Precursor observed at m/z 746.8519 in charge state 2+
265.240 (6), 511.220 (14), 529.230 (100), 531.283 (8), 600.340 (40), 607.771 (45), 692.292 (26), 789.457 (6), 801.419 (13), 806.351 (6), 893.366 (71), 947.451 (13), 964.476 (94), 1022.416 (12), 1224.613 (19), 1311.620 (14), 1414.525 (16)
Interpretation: FLPLESNYPYSY (99%)
Modified residues: none; Chemical formula: C73H97N13O21; Mass error: -2.0 ppm; Backbone bonds with an ion: 7 of 11; Protein's organism: Plasmodium falciparum; Neutral mass: 1491.689 Da
Peak labels:
511.22: y(4)-H2O
529.23: y(4)
600.34: b(5)
692.29: y(5)
801.42: b(7)
806.35: y(6)
893.37: y(7)
947.45: b(8)-NH3
964.48: b(8)
1022.42: y(8)
1224.61: b(10)
1311.62: b(11)

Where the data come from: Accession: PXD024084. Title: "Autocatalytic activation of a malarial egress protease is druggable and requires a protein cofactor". This one is from Plasmodium falciparum 3D7. The sample: material: schizonts (in human erythrocytes); extract: anti-HA immunoprecipitate, SDS-PAGE gel band; fraction: gel band G. The proteins were cleaved with trypsin. The instrument was Orbitrap Fusion Lumos, and the fragmentation method was CID.